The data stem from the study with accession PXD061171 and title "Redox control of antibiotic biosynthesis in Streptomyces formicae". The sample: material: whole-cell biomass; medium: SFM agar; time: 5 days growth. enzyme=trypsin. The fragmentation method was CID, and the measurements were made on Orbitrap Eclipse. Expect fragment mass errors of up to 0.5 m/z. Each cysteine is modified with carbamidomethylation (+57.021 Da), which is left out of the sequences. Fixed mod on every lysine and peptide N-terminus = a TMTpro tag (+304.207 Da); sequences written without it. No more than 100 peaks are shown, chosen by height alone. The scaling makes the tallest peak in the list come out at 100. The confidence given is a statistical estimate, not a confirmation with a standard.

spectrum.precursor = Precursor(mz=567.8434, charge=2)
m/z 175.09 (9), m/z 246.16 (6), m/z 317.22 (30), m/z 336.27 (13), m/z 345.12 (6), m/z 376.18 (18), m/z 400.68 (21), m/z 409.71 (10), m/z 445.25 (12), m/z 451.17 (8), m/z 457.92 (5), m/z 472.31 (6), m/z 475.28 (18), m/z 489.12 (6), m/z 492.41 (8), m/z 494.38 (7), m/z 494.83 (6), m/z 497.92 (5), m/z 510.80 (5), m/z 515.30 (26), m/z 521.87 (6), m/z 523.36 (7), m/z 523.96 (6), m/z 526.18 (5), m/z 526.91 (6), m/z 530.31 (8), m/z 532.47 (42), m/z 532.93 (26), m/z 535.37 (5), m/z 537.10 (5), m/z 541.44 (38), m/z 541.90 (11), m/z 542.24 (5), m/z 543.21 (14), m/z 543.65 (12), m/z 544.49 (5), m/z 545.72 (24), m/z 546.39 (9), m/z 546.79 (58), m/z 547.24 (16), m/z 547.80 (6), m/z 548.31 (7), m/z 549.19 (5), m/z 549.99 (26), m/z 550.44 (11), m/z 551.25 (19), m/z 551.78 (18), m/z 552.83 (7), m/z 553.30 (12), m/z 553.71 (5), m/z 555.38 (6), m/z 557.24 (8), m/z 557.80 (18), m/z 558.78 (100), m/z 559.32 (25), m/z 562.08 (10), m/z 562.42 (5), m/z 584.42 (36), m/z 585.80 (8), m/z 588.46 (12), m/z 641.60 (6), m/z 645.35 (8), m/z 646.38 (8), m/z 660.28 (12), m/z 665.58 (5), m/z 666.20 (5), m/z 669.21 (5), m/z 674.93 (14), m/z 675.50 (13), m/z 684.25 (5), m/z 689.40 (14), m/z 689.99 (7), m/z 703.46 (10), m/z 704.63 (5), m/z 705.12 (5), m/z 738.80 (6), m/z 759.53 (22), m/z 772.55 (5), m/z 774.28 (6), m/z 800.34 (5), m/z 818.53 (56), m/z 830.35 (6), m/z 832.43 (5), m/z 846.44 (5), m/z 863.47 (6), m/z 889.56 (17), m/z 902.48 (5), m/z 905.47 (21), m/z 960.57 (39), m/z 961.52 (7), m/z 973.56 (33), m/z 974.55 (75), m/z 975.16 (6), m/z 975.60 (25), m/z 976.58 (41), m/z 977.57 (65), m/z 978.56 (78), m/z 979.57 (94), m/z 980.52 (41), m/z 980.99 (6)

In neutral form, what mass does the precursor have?
It is 1133.672 Da, since (m/z − 1.00728) × 2 gives that value.

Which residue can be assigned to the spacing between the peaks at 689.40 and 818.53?
The match is glutamate (E): gap 129.13, residue mass 129.04.

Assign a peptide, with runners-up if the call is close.
AVLTEAAR
Confidence: 99%
Alternatives: none in contention

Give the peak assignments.
175.09 is y1, 246.16 is y2, 317.22 is y3, 376.18 is b1, 475.28 is b2, 530.31 is y5-NH3, 547.24 is y5, 558.78 is p-H2O²⁺, 588.46 is b3, 660.28 is y6, 689.40 is b4, 759.53 is y7, 818.53 is b5, 889.56 is b6, 960.57 is b7, 961.52 is b7 13C